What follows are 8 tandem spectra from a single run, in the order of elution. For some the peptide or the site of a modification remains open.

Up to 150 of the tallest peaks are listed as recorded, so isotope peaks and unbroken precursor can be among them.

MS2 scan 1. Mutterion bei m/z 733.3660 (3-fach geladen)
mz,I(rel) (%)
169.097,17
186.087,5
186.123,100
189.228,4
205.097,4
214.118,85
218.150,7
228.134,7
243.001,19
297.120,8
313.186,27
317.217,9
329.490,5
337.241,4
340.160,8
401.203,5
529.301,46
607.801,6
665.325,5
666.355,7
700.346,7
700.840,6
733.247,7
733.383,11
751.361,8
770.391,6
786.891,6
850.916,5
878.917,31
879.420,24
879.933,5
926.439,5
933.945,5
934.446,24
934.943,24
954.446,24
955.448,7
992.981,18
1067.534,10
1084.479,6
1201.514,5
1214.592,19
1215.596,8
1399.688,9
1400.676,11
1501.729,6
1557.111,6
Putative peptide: NVVQGGAATGQFLC[Carbamidomethyl]QHPDVAK with an M+1 precursor
Assignment confidence: 30%
Next best: NVVQ[Deamidated]GGAATGQFLC[Carbamidomethyl]QHPDVAK (prob. 30%); NVVQGGAATGQ[Deamidated]FLC[Carbamidomethyl]QHPDVAK (prob. 30%)
Peak identities under the best match:
218.15 → y2
317.22 → y3
529.30 → y5
666.36 → y6
954.45 → y8
1067.53 → y9
1214.59 → y10
607.80 → y10(2+)
1399.69 → y12
700.35 → y12(2+)
878.92 → y17(2+)
214.12 → b2
313.19 → b3
933.95 → y18-H2O(2+)
934.45 → y18-NH3(2+)
186.12 → a2
186.09 → internal QG
228.13 → internal VQ
879.42 → y17(2+) iso1
934.94 → y18-NH3(2+) iso1
955.45 → y8 iso1
1215.60 → y10 iso1

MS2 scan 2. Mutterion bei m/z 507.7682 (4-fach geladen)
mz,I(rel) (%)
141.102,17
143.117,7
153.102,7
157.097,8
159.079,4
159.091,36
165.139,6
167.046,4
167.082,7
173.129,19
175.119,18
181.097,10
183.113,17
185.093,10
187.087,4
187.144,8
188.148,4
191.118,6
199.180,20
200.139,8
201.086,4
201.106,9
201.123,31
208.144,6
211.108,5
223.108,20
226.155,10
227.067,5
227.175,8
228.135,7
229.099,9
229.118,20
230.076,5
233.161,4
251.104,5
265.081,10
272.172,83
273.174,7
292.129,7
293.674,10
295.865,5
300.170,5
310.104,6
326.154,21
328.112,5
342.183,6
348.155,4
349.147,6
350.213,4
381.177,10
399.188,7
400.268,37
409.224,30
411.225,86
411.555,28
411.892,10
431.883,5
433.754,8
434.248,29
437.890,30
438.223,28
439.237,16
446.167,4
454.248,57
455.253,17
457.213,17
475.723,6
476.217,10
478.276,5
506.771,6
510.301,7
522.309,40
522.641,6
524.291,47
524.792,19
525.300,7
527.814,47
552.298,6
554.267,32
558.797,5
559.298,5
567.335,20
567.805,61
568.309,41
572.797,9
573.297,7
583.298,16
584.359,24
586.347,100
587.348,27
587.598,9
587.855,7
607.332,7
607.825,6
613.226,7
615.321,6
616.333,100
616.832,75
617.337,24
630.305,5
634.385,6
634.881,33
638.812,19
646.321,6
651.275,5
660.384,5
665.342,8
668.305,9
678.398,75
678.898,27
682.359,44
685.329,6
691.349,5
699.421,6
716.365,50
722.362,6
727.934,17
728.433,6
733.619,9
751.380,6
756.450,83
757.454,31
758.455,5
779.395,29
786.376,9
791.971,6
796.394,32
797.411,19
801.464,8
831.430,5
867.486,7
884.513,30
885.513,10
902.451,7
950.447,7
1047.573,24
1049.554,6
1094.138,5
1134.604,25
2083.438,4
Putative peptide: KPPMIDNPSYQGIWKPR with an M+1 precursor
Assignment confidence: 90%
Peak identities:
175.12 → y1
272.17 → y2
400.27 → y3
586.35 → y4
293.67 → y4(2+)
756.45 → y6
884.51 → y7
1047.57 → y8
524.29 → y8(2+)
1134.60 → y9
567.81 → y9(2+)
616.33 → y10(2+)
411.23 → y10(3+)
226.16 → b2
454.25 → b4
567.34 → b5
682.36 → b6
796.39 → b7
867.49 → y7-NH3
434.25 → y7-NH3(2+)
558.80 → y9-H2O(2+)
607.33 → y10-H2O(2+)
607.83 → y10-NH3(2+)
208.14 → b2-H2O
153.10 → b3-H2O(2+)
157.10 → internal PS-CO
167.08 → internal PS-H2O
185.09 → internal PS
201.11 → internal PM-CO
201.12 → internal ID-CO
223.11 → internal SY-CO
229.10 → internal PM
229.12 → internal ID
230.08 → internal DN
251.10 → internal SY
292.13 → internal YQ
300.17 → internal IW
326.15 → internal PPM
342.18 → internal PMI
348.16 → internal PSY
439.24 → internal PPMI
457.21 → internal PMID
476.22 → internal PSYQ
554.27 → internal PPMID
646.32 → internal PSYQGI
668.31 → internal PPMIDN
159.09 → W immonium
273.17 → y2 iso1
411.56 → y10(3+) iso1
411.89 → y10(3+) iso2
455.25 → b4 iso1
524.79 → y8(2+) iso1
559.30 → y9-H2O(2+) iso1
568.31 → y9(2+) iso1
587.35 → y4 iso1
616.83 → y10(2+) iso1
617.34 → y10(2+) iso2
757.45 → y6 iso1
758.46 → y6 iso2
885.51 → y7 iso1

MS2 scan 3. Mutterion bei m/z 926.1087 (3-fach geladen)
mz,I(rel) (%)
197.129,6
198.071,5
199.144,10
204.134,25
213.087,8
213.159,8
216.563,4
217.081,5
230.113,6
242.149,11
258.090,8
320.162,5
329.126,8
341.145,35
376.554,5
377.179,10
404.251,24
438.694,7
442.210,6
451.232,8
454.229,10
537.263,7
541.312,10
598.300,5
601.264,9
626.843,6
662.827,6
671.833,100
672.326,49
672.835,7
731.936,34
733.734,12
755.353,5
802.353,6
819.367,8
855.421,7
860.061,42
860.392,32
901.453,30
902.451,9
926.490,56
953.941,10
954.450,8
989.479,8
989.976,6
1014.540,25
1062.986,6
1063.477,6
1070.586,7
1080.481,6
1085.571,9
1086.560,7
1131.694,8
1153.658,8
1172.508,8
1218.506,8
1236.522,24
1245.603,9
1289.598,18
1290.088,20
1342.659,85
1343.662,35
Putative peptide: VVPDQLM[Oxidation]AFGGSSEPC[Carbamidomethyl]ALC[Carbamidomethyl]SLHSIGK
Assignment confidence: 90%
Peak identities:
204.13 → y2
404.25 → y4
541.31 → y5
901.45 → y8
451.23 → y8(2+)
1014.54 → y9
1085.57 → y10
1245.60 → y11
1342.66 → y12
671.83 → y12(2+)
953.94 → y18(2+)
1062.99 → y20(2+)
1289.60 → y24(2+)
860.06 → y24(3+)
199.14 → b2
662.83 → y12-H2O(2+)
197.13 → internal VP
213.09 → internal PD
217.08 → internal SE
242.15 → internal QL
258.09 → internal PC[Carbamidomethyl]
329.13 → internal PC[Carbamidomethyl]A
341.15 → internal PDQ
442.21 → internal PC[Carbamidomethyl]AL
454.23 → internal PDQL
601.26 → internal PDQLM[Oxidation]
860.39 → y24(3+) iso1
902.45 → y8 iso1
954.45 → y18(2+) iso1
1343.66 → y12 iso1

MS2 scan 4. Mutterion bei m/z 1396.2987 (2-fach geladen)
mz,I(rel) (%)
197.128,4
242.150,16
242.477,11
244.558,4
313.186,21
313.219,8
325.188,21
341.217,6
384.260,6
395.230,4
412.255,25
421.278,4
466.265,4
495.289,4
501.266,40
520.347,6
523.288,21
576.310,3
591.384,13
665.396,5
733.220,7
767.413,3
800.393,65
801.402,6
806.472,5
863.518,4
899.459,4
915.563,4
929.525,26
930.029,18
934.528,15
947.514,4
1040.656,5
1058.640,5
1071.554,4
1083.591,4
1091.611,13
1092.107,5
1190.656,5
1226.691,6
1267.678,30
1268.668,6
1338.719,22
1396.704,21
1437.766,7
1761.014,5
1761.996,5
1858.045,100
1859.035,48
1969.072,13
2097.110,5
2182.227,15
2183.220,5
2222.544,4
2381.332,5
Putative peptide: AVAVAPTPVQPPIIVAPVATVPAMPQEK
Assignment confidence: 99%
Peak identities:
501.27 → y4
800.39 → y7
899.46 → y8
1071.55 → y10
1267.68 → y12
1338.72 → y13
1437.77 → y14
1761.01 → y17
1858.05 → y18
929.53 → y18(2+)
2182.23 → y21
1091.61 → y21(2+)
1190.66 → y23(2+)
242.15 → b3
341.22 → b4
412.26 → b5
806.47 → b9
934.53 → b10
767.41 → y15-NH3(2+)
1969.07 → y19-NH3
384.26 → a5
197.13 → internal PV
325.19 → internal PVQ
395.23 → internal PTPV
421.28 → internal PPII
520.35 → internal PPIIV
523.29 → internal PTPVQ
591.38 → internal PPIIVA
801.40 → y7 iso1
930.03 → y18(2+) iso1
1092.11 → y21(2+) iso1
1859.04 → y18 iso1
2183.22 → y21 iso1

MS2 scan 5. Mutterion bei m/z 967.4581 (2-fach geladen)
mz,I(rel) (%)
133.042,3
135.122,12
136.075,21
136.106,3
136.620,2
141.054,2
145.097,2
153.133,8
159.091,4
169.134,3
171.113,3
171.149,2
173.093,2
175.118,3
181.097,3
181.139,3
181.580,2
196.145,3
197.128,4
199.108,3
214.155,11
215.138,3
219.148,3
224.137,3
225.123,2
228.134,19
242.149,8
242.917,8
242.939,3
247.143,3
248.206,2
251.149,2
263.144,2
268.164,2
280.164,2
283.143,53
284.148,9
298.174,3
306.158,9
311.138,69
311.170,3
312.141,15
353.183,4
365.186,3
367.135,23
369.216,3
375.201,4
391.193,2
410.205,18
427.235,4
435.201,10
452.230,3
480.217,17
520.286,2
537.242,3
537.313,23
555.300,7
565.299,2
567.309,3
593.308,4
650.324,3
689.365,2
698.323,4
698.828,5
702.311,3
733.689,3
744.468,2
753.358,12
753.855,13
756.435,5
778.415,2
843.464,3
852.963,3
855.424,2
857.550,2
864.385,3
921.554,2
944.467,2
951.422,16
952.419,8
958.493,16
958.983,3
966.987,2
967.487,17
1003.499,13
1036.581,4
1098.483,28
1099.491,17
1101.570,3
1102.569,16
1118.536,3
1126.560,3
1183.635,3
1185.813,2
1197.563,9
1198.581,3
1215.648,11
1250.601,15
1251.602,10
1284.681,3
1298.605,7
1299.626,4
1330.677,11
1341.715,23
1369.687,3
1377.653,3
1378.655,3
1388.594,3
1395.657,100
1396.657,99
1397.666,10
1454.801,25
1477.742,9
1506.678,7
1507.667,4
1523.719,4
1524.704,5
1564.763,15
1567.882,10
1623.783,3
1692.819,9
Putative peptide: YFVQ[Deamidated]PTVFSNVTDEMR
Assignment confidence: 75%
Next best: YFVQPTVFSNVTDEMR with an M+1 precursor (prob. 20%)
Peak identities under the best match:
175.12 → y1
306.16 → y2
435.20 → y3
864.39 → y7
951.42 → y8
1098.48 → y9
1197.56 → y10
1298.61 → y11
1395.66 → y12
698.32 → y12(2+)
1524.70 → y13
1623.78 → y14
311.14 → b2
410.21 → b3
1377.65 → y12-H2O
1506.68 → y13-H2O
753.86 → y13-H2O(2+)
283.14 → a2
171.11 → internal PT-CO
181.10 → internal PT-H2O
199.11 → internal PT
219.15 → internal FV-CO
247.14 → internal FV
280.16 → internal PTV-H2O
298.17 → internal PTV
136.08 → Y immonium
284.15 → a2 iso1
312.14 → b2 iso1
698.83 → y12(2+) iso1
952.42 → y8 iso1
1099.49 → y9 iso1
1378.66 → y12-H2O iso1
1396.66 → y12 iso1
1397.67 → y12 iso2

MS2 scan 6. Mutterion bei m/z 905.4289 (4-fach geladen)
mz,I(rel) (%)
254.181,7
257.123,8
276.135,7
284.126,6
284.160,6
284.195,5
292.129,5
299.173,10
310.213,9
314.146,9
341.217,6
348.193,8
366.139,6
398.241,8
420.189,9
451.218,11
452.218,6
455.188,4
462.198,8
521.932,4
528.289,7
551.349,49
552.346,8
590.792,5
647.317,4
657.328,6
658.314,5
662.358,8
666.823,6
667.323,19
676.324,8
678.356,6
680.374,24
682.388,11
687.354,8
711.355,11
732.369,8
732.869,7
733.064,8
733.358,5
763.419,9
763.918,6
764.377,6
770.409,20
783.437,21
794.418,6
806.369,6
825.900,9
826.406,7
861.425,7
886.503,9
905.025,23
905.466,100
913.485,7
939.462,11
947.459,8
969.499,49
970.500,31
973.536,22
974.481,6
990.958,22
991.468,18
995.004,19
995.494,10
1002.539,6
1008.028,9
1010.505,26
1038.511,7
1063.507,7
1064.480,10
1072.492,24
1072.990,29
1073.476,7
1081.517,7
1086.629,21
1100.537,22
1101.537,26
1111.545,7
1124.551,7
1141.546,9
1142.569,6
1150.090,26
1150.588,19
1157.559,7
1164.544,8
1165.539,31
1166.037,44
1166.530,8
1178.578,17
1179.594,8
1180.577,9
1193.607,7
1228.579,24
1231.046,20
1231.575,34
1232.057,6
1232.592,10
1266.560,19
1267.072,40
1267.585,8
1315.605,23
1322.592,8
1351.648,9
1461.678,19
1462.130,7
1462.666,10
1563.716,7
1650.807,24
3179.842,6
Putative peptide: ALVNAQVDFQAMWYSDQNHGLSGLSTNHLYTH with an M+1 precursor
Assignment confidence: 50%
Next best: ALVNAQVDFQ[Deamidated]AMWYSDQNHGLSGLSTNHLYTH (prob. 25%); ALVNAQ[Deamidated]VDFQAMWYSDQNHGLSGLSTNHLYTH (prob. 10%)
Peak identities under the best match:
257.12 → y2
420.19 → y3
1142.57 → y10
1650.81 → y15
825.90 → y15(2+)
947.46 → y17(2+)
990.96 → y18(2+)
1072.49 → y19(2+)
1165.54 → y20(2+)
1231.05 → y21(2+)
1266.56 → y22(2+)
284.20 → b3
398.24 → b4
1267.07 → b23(2+)
1124.55 → y10-H2O
1063.51 → y19-H2O(2+)
794.42 → b8-NH3
299.17 → internal AQV
314.15 → internal NAQ
462.20 → internal DFQA
826.41 → y15(2+) iso1
991.47 → y18(2+) iso1
1072.99 → y19(2+) iso1
1166.04 → y20(2+) iso1
1166.53 → y20(2+) iso2
1267.59 → b23(2+) iso1

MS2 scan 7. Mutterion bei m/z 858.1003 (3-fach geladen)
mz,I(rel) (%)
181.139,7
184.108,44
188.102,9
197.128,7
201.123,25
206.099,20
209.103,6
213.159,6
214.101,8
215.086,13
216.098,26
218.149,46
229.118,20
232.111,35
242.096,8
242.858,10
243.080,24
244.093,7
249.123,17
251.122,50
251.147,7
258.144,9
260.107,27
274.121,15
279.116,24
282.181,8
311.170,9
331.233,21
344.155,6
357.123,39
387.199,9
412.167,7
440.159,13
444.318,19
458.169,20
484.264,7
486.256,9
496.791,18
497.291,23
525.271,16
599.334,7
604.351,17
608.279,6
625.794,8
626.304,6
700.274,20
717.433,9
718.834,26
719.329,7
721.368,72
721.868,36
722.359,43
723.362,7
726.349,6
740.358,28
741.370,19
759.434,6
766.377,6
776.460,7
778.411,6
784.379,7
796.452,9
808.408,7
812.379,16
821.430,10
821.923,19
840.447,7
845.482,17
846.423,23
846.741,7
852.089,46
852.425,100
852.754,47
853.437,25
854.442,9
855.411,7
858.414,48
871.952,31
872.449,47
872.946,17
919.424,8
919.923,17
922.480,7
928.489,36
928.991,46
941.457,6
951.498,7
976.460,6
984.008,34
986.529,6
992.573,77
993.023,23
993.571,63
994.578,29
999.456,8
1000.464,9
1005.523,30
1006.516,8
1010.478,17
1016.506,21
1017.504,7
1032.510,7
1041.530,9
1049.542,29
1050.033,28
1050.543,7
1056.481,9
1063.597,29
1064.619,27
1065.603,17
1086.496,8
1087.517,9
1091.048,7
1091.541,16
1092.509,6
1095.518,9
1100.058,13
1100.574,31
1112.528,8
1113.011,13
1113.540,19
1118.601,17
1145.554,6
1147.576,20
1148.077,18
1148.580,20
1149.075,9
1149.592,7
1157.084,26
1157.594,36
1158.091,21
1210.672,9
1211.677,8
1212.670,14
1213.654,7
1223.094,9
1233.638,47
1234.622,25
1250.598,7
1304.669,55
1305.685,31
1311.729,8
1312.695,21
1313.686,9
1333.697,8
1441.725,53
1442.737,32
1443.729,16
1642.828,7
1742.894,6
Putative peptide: QMNTNQLTSIHADLC[Carbamidomethyl]QLC[Carbamidomethyl]LLAK
Assignment confidence: 99%
Peak identities:
218.15 → y2
331.23 → y3
444.32 → y4
604.35 → y5
717.43 → y6
845.48 → y7
1005.52 → y8
1118.60 → y9
1233.64 → y10
1304.67 → y11
1441.73 → y12
721.37 → y12(2+)
821.43 → y14(2+)
1742.89 → y15
871.95 → y15(2+)
928.49 → y16(2+)
1049.54 → y18(2+)
1100.06 → y19(2+)
1157.08 → y20(2+)
260.11 → b2
784.38 → b14(2+)
201.12 → y2-NH3
984.01 → y17-NH3(2+)
1091.05 → y19-H2O(2+)
1091.54 → y19-NH3(2+)
242.10 → b2-H2O
243.08 → b2-NH3
357.12 → b3-NH3
458.17 → b4-NH3
700.27 → b6-NH3
812.38 → b7-H2O
1000.46 → b9-H2O
1113.54 → b10-H2O
1250.60 → b11-H2O
625.79 → b11-H2O(2+)
718.83 → b13-H2O(2+)
919.42 → b16-H2O(2+)
919.92 → b16-NH3(2+)
976.46 → b17-NH3(2+)
1056.48 → b18-NH3(2+)
1112.53 → b19-H2O(2+)
1113.01 → b19-NH3(2+)
232.11 → a2
852.09 → prec-H2O(3+)
852.43 → prec-NH3(3+)
188.10 → internal NT-CO
209.10 → internal HA
216.10 → internal NT
229.12 → internal DL
274.12 → internal LC[Carbamidomethyl]
344.16 → internal TNQ
721.87 → y12(2+) iso1
852.75 → prec-NH3(3+) iso1
872.45 → y15(2+) iso1
872.95 → y15(2+) iso2
928.99 → y16(2+) iso1
1157.59 → y20(2+) iso1
1158.09 → y20(2+) iso2
1442.74 → y12 iso1
1443.73 → y12 iso2

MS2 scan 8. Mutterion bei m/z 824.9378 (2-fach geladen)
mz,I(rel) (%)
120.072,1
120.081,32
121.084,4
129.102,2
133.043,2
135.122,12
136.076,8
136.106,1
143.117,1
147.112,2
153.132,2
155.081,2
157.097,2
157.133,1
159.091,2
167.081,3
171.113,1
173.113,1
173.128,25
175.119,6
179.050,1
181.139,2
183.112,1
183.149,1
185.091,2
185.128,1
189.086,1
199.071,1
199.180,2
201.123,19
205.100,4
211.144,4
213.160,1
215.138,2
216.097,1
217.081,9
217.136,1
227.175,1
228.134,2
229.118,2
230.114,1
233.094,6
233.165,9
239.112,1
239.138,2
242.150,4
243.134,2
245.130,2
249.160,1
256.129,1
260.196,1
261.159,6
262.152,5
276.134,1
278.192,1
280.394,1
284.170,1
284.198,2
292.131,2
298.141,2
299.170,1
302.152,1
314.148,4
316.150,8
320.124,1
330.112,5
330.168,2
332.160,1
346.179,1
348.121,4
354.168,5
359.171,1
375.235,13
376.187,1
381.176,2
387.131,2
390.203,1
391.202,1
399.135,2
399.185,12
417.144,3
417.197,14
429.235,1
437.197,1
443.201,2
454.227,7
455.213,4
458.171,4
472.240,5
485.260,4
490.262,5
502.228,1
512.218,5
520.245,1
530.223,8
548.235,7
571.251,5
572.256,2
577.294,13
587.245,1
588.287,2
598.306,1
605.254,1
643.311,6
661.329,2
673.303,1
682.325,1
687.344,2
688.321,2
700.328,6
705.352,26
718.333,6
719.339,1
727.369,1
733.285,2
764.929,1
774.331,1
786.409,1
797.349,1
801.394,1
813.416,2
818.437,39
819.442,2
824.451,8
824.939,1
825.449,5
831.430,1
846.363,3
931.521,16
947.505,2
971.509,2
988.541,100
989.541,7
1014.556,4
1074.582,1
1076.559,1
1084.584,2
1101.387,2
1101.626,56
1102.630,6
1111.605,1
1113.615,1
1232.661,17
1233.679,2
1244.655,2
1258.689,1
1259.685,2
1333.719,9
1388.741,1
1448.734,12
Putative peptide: SLDTMLGLLQSDLSR
Assignment confidence: 99%
Peak identities:
175.12 → y1
262.15 → y2
375.24 → y3
490.26 → y4
577.29 → y5
705.35 → y6
818.44 → y7
931.52 → y8
988.54 → y9
1101.63 → y10
1232.66 → y11
1333.72 → y12
1448.73 → y13
201.12 → b2
316.15 → b3
417.20 → b4
548.24 → b5
661.33 → b6
831.43 → b8
687.34 → y6-H2O
688.32 → y6-NH3
971.51 → y9-NH3
183.11 → b2-H2O
298.14 → b3-H2O
399.19 → b4-H2O
530.22 → b5-H2O
643.31 → b6-H2O
700.33 → b7-H2O
813.42 → b8-H2O
173.13 → a2
520.25 → a5
143.12 → internal LG-CO
171.11 → internal LG
189.09 → internal DT-CO
199.07 → internal DT-H2O
199.18 → internal LL-CO
205.10 → internal TM-CO
216.10 → internal QS
217.08 → internal DT
217.14 → internal ML-CO
227.18 → internal LL
229.12 → internal LD
233.09 → internal TM
242.15 → internal LQ
245.13 → internal ML
284.20 → internal LGL
302.15 → internal MLG
330.11 → internal DTM-H2O
330.17 → internal LDT
346.18 → internal TML
348.12 → internal DTM
819.44 → y7 iso1
989.54 → y9 iso1
1102.63 → y10 iso1

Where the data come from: Origin (species): Homo sapiens. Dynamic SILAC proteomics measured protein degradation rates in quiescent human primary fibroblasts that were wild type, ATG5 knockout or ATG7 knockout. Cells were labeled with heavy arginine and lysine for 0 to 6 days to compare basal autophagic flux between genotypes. Fragmentation technique: HCD.